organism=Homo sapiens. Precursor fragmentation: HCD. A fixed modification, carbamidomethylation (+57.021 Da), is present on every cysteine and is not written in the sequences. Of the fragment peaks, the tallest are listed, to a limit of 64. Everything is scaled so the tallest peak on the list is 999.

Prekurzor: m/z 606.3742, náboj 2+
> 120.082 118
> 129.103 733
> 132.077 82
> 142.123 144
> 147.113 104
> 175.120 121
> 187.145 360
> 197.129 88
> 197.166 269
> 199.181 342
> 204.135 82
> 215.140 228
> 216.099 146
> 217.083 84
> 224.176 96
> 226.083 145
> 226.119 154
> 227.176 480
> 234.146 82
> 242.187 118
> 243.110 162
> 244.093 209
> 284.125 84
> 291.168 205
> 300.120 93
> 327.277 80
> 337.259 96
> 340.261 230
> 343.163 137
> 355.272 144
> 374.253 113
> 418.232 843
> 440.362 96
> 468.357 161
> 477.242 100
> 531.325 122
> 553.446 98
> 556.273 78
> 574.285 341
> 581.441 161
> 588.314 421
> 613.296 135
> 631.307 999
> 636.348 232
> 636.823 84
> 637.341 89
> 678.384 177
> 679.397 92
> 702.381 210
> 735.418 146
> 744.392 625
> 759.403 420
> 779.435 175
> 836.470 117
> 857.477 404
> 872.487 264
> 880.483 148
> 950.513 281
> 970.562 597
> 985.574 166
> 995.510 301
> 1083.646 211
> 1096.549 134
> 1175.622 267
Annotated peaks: 147.113 -> y1; 204.135 -> y2; 291.168 -> y3; 574.285 -> y6; 631.307 -> y7; 744.392 -> y8; 857.477 -> y9; 970.562 -> y10; 1083.646 -> y11; 242.187 -> b2; 355.272 -> b3; 468.357 -> b4; 581.441 -> b5; 129.103 -> y1-H2O; 556.273 -> y6-H2O; 613.296 -> y7-H2O; 224.176 -> b2-H2O; 337.259 -> b3-H2O; 327.277 -> a3; 440.362 -> a4; 553.446 -> a5; 284.125 -> int(PGE); 340.261 -> int(LLL)
Match: KLLLLGPGESGK
Estimated confidence: 99%
Not ruled out: none
Monoisotopic mass: 1210.7285 Da
Mass error: +4.4 ppm
Bonds covered: 9 of 11
Source protein: Guanine nucleotide-binding protein subunit alpha-15 (GNA15, P30679)
Neutral mass: 1210.734 Da